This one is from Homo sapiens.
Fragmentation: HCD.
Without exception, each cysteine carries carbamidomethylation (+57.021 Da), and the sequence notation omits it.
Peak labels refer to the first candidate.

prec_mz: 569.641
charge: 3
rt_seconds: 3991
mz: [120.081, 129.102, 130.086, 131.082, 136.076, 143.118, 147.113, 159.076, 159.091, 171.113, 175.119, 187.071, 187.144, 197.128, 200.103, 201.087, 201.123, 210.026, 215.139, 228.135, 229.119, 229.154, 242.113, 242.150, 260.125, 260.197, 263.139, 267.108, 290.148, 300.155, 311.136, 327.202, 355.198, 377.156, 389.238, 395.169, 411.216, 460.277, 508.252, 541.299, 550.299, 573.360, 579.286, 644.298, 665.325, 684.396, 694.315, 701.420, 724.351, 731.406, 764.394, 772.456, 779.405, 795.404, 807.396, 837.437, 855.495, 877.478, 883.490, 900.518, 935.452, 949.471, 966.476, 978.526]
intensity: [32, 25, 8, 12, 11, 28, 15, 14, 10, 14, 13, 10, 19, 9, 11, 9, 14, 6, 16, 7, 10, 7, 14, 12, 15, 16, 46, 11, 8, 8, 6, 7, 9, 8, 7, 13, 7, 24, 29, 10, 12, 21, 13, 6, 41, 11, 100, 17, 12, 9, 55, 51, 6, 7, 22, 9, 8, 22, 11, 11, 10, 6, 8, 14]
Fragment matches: 147.113 = y1+; 260.197 = y2+; 389.238 = y3+; 460.277 = y4+; 573.360 = y5+; 701.420 = y6+; 772.456 = y7+; 900.518 = y8+; 267.108 = b2+; 395.169 = b3+; 508.252 = b4+; 579.286 = b5+; 290.148 = b5++; 694.315 = b6+; 807.396 = b7+; 935.452 = b8+; 129.102 = y1-H2O+; 130.086 = y1-NH3+; 684.396 = y6-NH3+; 883.490 = y8-NH3+; 377.156 = b3-H2O+; 779.405 = a7+; 159.076 = int AD-CO; 187.071 = int AD; 200.103 = int QA; 201.087 = int AE; 201.123 = int DL-CO; 229.119 = int DL; 242.150 = int QI; 300.155 = int IAD
Call: HEQIADLQAQIAELK
Estimated confidence: 99%
Calculated mass: 1705.8999 Da; Intensity explained: 51%; From protein: Myosin-11 (MYH11, P35749); Location: 1068-1082; Residues whose order the peaks leave open: H1-E2